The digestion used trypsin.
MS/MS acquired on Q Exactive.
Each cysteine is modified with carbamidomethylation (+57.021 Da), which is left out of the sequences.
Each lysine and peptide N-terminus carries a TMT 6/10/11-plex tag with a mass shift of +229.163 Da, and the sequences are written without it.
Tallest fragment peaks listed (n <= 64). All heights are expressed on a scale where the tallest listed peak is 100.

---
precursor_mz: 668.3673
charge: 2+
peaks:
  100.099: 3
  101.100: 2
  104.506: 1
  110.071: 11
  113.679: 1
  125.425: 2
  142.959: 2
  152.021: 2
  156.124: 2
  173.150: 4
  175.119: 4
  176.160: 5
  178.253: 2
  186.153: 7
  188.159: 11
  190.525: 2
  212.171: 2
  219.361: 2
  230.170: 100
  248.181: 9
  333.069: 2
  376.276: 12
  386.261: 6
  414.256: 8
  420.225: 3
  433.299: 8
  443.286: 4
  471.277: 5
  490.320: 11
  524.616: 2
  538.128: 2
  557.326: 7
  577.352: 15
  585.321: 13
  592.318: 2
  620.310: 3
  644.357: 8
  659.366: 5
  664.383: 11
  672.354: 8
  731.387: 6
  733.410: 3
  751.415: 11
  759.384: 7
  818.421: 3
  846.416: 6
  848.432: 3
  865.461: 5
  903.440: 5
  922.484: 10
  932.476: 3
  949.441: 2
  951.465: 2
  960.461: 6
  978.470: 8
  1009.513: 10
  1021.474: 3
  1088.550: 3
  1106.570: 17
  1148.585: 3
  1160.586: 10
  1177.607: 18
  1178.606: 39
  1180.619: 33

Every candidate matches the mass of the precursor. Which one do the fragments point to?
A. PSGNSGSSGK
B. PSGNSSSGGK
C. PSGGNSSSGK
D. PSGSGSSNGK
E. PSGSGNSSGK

PSGNSSSGGK, option B.

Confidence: 0.99
Explained peaks: whole tag = 230.17 | y4+ = 577.35 | b4+ = 585.32 | y1+ = 376.28 | y5+ = 664.38 | y3+ = 490.32 | y6+ = 751.42 | y8+ = 922.48 | y9+ = 1009.51 | a5+ = 644.36 | b2+ = 414.26 | b5+ = 672.35 | y2+ = 433.30 | a4+ = 557.33 | b6+ = 759.38 | b9+ = 960.46 | a2+ = 386.26 | a6+ = 731.39 | b7+ = 846.42 | b8+ = 903.44 | y7+ = 865.46 | b3+ = 471.28 | parent-H2O++ = 659.37 | a3+ = 443.29 | y7-NH3+ = 848.43 | y6-H2O+ = 733.41 | a7+ = 818.42